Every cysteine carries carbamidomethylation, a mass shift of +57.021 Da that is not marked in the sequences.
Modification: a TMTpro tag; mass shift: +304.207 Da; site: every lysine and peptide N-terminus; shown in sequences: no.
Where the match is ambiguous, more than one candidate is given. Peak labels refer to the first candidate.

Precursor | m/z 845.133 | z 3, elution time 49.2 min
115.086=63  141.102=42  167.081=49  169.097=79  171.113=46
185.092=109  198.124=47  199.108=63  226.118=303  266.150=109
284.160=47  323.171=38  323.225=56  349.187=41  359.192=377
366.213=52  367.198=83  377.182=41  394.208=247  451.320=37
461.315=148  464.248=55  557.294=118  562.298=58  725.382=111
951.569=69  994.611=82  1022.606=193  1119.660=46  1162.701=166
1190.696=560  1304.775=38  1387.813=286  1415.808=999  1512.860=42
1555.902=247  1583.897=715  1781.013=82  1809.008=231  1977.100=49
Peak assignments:
y4	359.192
y6	557.294
y8	725.382
b1	461.315
b6	951.569
b7	1022.606
b8	1119.660
b9	1190.696
b11	1415.808
b12	1512.860
b13	1583.897
b15	1809.008
b17	1977.100
a7	994.611
a9	1162.701
a11	1387.813
a13	1555.902
a15	1781.013
PA-CO internal	141.102
PS-H2O internal	167.081
PA internal	169.097
PT-CO internal	171.113
PS internal	185.092
PQ-CO internal	198.124
PT internal	199.108
PQ internal	226.118
PPA internal	266.150
PSV internal	284.160
PQP internal	323.171
PAPT internal	367.198
PPAQ internal	394.208
PAPTP internal	464.248
PPPAQA internal	562.298
Candidates, best first: {"RPPPAQAPAPQPAPQPAPTPSVG": "secure"}
Molecular formula: C108[13C]7H182N30[15N]2O32
Calculated mass: 2532.3773 Da
Explained intensity: 95%
Cleavages seen: 11 of 22
Peptide ends: one end was not made by the enzyme
Order not fixed by the main ion series: P2-Q6, P10-Q11, P14-Q15, P16-A17, P18-T19, P20-G23

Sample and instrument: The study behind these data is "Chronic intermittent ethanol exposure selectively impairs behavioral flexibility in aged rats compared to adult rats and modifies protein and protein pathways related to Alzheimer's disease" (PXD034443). Taxonomy: Rattus norvegicus. Proteins were subjected to digestion with trypsin. Analysis was carried out on Q Exactive HF.